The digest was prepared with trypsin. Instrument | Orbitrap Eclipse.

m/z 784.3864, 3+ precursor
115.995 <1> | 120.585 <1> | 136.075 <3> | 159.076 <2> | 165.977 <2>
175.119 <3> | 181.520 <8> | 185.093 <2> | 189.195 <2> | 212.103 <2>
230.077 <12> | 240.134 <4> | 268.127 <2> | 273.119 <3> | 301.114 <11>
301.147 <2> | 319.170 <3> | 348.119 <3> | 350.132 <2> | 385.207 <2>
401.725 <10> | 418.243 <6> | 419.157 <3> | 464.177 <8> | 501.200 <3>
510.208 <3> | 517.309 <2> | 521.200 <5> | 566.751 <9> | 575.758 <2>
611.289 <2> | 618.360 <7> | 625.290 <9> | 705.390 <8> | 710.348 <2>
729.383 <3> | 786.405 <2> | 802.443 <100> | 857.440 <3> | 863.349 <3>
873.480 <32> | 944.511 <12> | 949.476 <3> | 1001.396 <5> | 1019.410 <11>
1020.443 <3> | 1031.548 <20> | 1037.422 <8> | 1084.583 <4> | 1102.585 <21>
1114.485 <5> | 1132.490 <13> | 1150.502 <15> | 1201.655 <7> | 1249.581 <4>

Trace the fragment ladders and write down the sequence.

Precursor m/z 784.3864, charge 3+, neutral mass 2350.137 Da.

y series, read from the C-terminus, starting from water plus a proton (19.018):
y1 175.119: +156.101 = R
y3 319.170: +144.051 = a gap that fits G + S (order open)
y4 418.243: +99.073 = V
y5 517.309: +99.066 = V
y6 618.360: +101.051 = T
y7 705.390: +87.030 = S
y8 802.443: +97.053 = P
y9 873.480: +71.037 = A
y10 944.511: +71.031 = A
y11 1031.548: +87.037 = S
y12 1102.585: +71.037 = A
y13 1201.655: +99.070 = V
End of the y ladder to MH+: 1149.49 = a stretch that the mass alone does not identify

b ladder from the N-terminus, baseline proton = 1.007:
b(n) 230.077: +229.070 = a gap that fits D + N (order open)
b(n) 301.114: +71.037 = A
b(n) 464.177: +163.063 = Y
b(n) 521.200: +57.023 = G
b(n) 863.349: +342.149 = a stretch that the mass alone does not identify
b(n) 1037.422: +174.073 = perhaps S + S
b(n) 1150.502: +113.080 = L/I
b(n) 1249.581: +99.079 = V

Together the steps give [gap 229.070]AYG[gap 342.149][gap 174.073]LVASAAPSTVV[gap 144.051]R, with each open stretch written as its mass. L stands for leucine or isoleucine, which have the same mass.

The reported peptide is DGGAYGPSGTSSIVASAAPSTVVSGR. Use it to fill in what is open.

- DGG: calculated 229.070, observed 229.070
- PSGT: calculated 342.154, observed 342.149
- SS: calculated 174.064, observed 174.073
- SG: calculated 144.053, observed 144.051
Peptide mass: 2350.140 Da (calculated).

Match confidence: 0.99
Explained peaks: y1 at 175.12 | y3 at 319.17 | y4 at 418.24 | y5 at 517.31 | y6 at 618.36 | y7 at 705.39 | y8 at 802.44 | y8++ at 401.73 | y9 at 873.48 | y10 at 944.51 | y11 at 1031.55 | y12 at 1102.59 | y13 at 1201.66 | b3 at 230.08 | b4 at 301.11 | b5 at 464.18 | b6 at 521.20 | b10 at 863.35 | b12 at 1037.42 | b13 at 1150.50 | b14 at 1249.58 | y12-H2O at 1084.58 | b12-H2O at 1019.41 | b13-H2O at 1132.49 | a4 at 273.12 | internal-GT at 159.08 | internal-PS at 185.09 | internal-AAP at 240.13 | internal-PSTV at 385.21 | imm(Y) at 136.08